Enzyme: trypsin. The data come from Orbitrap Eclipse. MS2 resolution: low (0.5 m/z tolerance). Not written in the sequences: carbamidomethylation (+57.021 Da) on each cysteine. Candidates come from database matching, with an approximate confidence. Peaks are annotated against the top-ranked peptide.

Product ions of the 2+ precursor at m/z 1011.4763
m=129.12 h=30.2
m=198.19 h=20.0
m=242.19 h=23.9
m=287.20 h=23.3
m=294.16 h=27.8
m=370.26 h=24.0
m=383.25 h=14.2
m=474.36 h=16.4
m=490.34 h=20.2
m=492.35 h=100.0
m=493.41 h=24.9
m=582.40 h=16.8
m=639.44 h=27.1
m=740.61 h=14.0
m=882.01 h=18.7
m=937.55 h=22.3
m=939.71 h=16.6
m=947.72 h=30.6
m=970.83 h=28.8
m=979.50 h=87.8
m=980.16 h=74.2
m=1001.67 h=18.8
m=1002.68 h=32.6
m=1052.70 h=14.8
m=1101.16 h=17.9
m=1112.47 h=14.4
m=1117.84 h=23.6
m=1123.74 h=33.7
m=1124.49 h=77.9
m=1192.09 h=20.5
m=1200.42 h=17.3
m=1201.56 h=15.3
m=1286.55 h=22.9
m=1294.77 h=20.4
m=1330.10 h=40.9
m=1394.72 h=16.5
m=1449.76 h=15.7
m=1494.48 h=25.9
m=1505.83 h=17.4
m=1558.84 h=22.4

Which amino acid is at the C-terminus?
Lysine, written K.

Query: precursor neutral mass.
2020.938 Da. Working: subtract the proton mass 1.00728 from the m/z, then multiply by 2.

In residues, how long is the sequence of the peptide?
Its length is 17 residues.

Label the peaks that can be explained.
294.16  y2+
492.35  y4+
639.44  y5+
1001.67  y8+
1505.83  y13+
242.19  b2+
370.26  b3+
129.12  y1-H2O+
474.36  y4-H2O+
882.01  y15-H2O++
1002.68  p-H2O++
493.41  y4+ 13C

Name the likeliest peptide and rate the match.
LKQM(+15.99)FGNADM(+15.99)NTFPTFK
Certainty: very strong
Could also be: none in contention

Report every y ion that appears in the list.
y2, y4, y5, y8 and y13.